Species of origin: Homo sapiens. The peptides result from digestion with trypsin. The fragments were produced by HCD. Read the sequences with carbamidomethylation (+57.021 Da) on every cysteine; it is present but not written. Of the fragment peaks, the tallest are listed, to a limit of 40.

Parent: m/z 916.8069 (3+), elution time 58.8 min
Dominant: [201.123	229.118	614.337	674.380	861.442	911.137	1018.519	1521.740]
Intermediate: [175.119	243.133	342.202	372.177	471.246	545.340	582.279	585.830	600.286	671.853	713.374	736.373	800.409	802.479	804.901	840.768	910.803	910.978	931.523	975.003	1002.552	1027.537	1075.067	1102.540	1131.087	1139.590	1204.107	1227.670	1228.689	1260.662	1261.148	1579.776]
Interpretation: DLLEELSQVLHEDGPAAEKEGTVLR
Est. probability: 0.99
Competing matches: none close
Mods: none; Formula: C118H194N32O43; Intensity explained: 97%; Protein: Connector enhancer of kinase suppressor of ras 1 (CNKSR1, Q969H4); Position in protein: 148-172; Observed mass: 2747.399 Da
Interpreted peaks:
ion	m/z
y1	175.119
a2	201.123
b2	229.118
internal LE	243.133
b3	342.202
internal LEE	372.177
b4	471.246
y5	545.340
b5-18	582.279
y11^2+	585.830
b5	600.286
y12^2+	614.337
y13^2+	671.853
y6	674.380
b6	713.374
y14^2+	736.373
b7	800.409
y7	802.479
y15^2+	804.901
y23^3+	840.768
y16^2+	861.442
prec-18^3+	910.803
y17^2+	910.978
prec-17^3+	911.137
y8	931.523
y18^2+	975.003
y9	1002.552
y19^2+	1018.519
b9	1027.537
y20^2+	1075.067
b20^2+	1102.540
y21-17^2+	1131.087
y21^2+	1139.590
y22^2+	1204.107
y12	1227.670
y23^2+	1260.662
b13	1521.740